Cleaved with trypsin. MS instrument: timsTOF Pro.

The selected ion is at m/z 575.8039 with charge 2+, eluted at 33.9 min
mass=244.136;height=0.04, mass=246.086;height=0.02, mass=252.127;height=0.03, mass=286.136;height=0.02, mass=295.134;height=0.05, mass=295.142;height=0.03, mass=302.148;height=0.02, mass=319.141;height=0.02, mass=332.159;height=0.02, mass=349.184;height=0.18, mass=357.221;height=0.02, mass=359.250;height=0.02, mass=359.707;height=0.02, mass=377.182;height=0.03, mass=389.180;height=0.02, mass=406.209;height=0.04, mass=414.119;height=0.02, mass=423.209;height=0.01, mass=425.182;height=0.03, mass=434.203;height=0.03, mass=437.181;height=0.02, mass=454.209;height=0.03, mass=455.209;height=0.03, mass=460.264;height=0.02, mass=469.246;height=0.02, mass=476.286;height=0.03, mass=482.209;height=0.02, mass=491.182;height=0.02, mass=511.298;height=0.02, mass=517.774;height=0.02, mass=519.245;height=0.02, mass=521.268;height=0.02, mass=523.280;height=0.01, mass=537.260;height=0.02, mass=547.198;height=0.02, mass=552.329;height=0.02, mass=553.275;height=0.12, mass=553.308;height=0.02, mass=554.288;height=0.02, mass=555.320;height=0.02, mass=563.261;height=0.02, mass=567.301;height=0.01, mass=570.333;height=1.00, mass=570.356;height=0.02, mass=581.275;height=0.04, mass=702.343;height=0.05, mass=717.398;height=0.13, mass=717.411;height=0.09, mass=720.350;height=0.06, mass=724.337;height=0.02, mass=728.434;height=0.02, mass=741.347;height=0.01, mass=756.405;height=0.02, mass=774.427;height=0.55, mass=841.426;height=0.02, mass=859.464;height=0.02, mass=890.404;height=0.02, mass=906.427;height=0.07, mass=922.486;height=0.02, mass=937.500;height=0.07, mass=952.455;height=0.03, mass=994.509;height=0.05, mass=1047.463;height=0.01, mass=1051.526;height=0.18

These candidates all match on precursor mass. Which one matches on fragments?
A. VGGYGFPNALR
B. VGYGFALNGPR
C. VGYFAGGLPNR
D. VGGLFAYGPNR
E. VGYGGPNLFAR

Option A. Matched b and y ions: 10 for A, 4 for B, 2 for C, 4 for D and 6 for E.

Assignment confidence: very strong
Ion assignments: {"302.15": "internal-GFP", "349.18": "a4", "377.18": "b4", "406.21": "a5", "425.18": "internal-GYGF", "434.20": "b5", "469.25": "y8++", "553.28": "a6", "553.31": "y5-NH3", "563.26": "b6-H2O", "567.30": "parent-NH3++", "570.33": "y5", "581.28": "b6", "717.40": "y6", "774.43": "y7", "937.50": "y8", "994.51": "y9", "1051.53": "y10"}